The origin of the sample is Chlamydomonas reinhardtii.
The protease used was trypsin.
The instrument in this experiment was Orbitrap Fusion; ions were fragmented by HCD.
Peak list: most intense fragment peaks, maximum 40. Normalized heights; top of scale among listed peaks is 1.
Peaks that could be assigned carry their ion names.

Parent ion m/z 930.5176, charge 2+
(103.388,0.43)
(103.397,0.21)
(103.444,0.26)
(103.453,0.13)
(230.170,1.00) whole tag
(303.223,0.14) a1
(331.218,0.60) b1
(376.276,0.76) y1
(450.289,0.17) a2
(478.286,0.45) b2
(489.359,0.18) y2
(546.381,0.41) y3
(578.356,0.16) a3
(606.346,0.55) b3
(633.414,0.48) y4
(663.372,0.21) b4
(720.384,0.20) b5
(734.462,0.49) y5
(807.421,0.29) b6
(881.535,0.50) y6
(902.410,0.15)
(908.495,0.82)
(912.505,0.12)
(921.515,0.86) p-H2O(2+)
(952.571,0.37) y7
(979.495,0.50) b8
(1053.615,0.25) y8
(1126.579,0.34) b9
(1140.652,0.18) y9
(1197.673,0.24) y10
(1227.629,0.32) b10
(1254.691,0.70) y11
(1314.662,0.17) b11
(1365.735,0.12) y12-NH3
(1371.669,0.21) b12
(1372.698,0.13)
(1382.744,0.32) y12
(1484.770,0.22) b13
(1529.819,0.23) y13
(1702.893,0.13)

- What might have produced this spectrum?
  [TMT6plex]-TFQGGSTAFTSGLK[TMT6plex] (near certain)

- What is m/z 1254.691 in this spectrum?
  m/z 1254.691 is assigned as y11, that is, the last 11 residues (GGSTAFTSGLK), charge 1+.